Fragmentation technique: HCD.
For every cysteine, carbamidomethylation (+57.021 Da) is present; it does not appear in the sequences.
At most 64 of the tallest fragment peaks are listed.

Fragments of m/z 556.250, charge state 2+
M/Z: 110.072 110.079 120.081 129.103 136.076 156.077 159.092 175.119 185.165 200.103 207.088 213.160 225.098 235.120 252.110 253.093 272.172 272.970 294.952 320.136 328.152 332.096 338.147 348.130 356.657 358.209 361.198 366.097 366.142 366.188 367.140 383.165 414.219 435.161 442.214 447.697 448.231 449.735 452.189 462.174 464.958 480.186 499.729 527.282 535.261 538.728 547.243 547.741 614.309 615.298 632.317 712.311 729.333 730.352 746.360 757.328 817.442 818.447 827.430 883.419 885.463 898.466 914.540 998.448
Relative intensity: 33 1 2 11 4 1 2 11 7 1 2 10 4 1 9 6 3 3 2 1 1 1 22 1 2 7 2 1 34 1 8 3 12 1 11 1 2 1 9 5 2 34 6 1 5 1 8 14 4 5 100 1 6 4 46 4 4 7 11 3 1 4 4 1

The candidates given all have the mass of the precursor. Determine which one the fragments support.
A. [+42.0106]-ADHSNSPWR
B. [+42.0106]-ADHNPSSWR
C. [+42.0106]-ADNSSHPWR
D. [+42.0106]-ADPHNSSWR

B, which is [+42.0106]-ADHNPSSWR.

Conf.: almost certain
Annotated peaks:
110.072,imm. H
159.092,imm. W
175.119,y1
225.098,internal DH-CO
252.110,internal HN
253.093,internal DH
338.147,a3
348.130,b3-H2O
361.198,y2
366.142,b3
367.140,internal DHN
442.214,y7^2
448.231,y3
452.189,a4
462.174,b4-H2O
480.186,b4
499.729,y8^2
535.261,y4
547.243,prec-H2O^2
547.741,prec-NH3^2
614.309,y5-H2O
632.317,y5
729.333,y6-NH3
746.360,y6
883.419,y7
998.448,y8